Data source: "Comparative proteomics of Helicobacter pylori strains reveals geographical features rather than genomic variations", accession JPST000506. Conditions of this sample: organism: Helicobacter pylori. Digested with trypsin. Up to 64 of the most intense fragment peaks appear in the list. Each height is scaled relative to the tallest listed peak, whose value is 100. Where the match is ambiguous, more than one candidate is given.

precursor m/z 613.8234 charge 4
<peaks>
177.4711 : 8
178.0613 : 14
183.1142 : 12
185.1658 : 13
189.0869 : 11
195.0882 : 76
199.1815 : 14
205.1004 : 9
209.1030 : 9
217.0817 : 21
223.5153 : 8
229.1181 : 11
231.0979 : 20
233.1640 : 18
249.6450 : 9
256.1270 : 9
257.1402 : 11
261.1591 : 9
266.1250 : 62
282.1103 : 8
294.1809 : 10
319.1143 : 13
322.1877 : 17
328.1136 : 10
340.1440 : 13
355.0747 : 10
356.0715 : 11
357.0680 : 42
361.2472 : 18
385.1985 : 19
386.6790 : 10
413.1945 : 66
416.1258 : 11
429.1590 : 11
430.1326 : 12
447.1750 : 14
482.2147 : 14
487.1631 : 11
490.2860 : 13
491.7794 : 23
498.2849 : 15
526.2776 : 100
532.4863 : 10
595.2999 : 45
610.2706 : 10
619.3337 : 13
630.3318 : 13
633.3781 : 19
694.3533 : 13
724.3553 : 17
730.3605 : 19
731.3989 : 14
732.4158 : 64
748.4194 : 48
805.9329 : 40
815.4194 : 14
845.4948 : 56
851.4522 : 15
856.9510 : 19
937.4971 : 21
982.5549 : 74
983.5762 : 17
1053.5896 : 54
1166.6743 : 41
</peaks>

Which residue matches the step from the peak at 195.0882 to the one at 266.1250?
Spacing 71.0368 -> alanine (A), residue mass 71.0371.

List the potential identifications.
- GHAFLSQTDTEVIAHLLEETLK (prob. 0.99)

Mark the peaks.
189.0869  internal TD-CO
195.0882  b2
209.1030  internal HA
217.0817  internal TD
229.1181  internal EV
231.0979  internal TE
233.1640  internal FL-CO
261.1591  internal FL
266.1250  b3
322.1877  internal IAH
361.2472  y3
385.1985  a4
413.1945  b4
447.1750  internal TDTE
490.2860  y4
491.7794  y8^2
498.2849  a5
526.2776  b5
595.2999  b6-H2O
619.3337  y5
633.3781  y11^2
732.4158  y6
748.4194  y13^2
805.9329  y14^2
845.4948  y7
982.5549  y8
1053.5896  y9
1166.6743  y10

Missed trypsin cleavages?
Zero.

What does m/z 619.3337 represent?
The peak at m/z 619.3337 is y5: the last 5 residues (EETLK), charge 1+.